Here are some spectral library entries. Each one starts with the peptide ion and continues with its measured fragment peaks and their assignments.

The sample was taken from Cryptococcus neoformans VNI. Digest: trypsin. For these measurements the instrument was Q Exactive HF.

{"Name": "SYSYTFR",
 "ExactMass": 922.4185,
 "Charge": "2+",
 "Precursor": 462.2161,
 "data": [[60.045, 43, "a1"], [70.066, 145], [72.081, 155], [74.061, 38, "immonium T"], [84.045, 30], [84.081, 78], [86.097, 624], [87.056, 59], [88.040, 43], [102.055, 37], [110.072, 46], [120.081, 107, "immonium F"], [127.087, 38], [129.102, 138], [130.086, 43], [136.076, 212, "immonium Y"], [147.113, 107], [157.133, 26], [173.128, 64], [175.119, 70, "y1"], [178.086, 36], [187.144, 68], [198.123, 46], [199.180, 47], [201.123, 41], [214.091, 56], [214.104, 28], [214.115, 27], [215.139, 57], [223.108, 999, "a2"], [226.118, 22], [227.175, 21], [231.113, 92, "TF-H2O internal"], [233.165, 18], [249.123, 36, "TF internal"], [249.160, 23], [251.103, 200, "b2"], [258.144, 18], [259.108, 39], [272.172, 26], [276.155, 18], [322.187, 18, "y2"], [328.163, 35, "y5-H2O^2"], [338.133, 26, "b3"], [347.192, 76], [354.705, 156], [359.028, 63], [374.134, 52], [417.177, 19], [423.234, 75, "y3"], [429.089, 66], [445.119, 29], [445.170, 38], [460.276, 49], [531.313, 33], [567.312, 28], [569.215, 31], [586.298, 96, "y4"], [611.350, 20], [646.340, 54], [655.319, 22, "y5-H2O"], [673.329, 395, "y5"], [680.401, 33], [708.403, 30]]}
Estimated confidence: 99%